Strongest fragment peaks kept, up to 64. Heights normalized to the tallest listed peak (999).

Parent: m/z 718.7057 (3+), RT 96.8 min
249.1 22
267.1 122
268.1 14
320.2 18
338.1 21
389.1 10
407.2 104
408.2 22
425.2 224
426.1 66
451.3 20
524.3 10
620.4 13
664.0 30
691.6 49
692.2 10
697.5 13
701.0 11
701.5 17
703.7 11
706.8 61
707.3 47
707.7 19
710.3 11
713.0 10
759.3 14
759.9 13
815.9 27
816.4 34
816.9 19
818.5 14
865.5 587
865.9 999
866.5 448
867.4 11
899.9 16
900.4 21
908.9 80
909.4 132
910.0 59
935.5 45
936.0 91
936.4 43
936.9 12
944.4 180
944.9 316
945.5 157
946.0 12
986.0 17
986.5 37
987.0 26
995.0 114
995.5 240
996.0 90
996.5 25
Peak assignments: y2 = 267.1, y3 = 338.1, y4 = 425.2, b12^2+ = 815.9, b13^2+ = 865.9, b14^2+ = 909.4, b15^2+ = 944.9, b16^2+ = 995.5, y2-H2O = 249.1, y4-H2O = 407.2, b15-H2O^2+ = 935.5, y4-H2O 13C = 408.2, y4 13C = 426.1
Best hit: (+304.21)-LTTPTYGDLNHLVSATM(+15.99)
Est. probability: 0.99
Modified residues: a TMTpro tag on the N-terminus and oxidation on M17
Molecular formula: C88[13C]7H153N21[15N]2O31S
Explained intensity: 48%
Backbone bonds with an ion: 5 of 16
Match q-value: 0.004
Observed mass: 2153.095 Da
Termini: one end was not made by the enzyme

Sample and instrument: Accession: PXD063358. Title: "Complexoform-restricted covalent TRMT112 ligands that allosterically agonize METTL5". The sample derives from Homo sapiens. Sample details: strain: Ramos; material: cells; extract: streptavidin enrichment of probe-labelled proteins (protein-directed ABPP); method: TMT multiplex, MS3, Orbitrap; multiplexed conditions: DMSO or competitors FWG-1A, FWG-1B, FWG-2A, FWG-2B (50 µM, 3 h) followed by alkyne probes FWG-3A, FWG-3B, FWG-4A, FWG-4B (10 µM, 1 h); fraction: 08. Cleaved with trypsin. The data were collected using CID fragmentation. The fragment scans are low resolution (about ±0.5 m/z).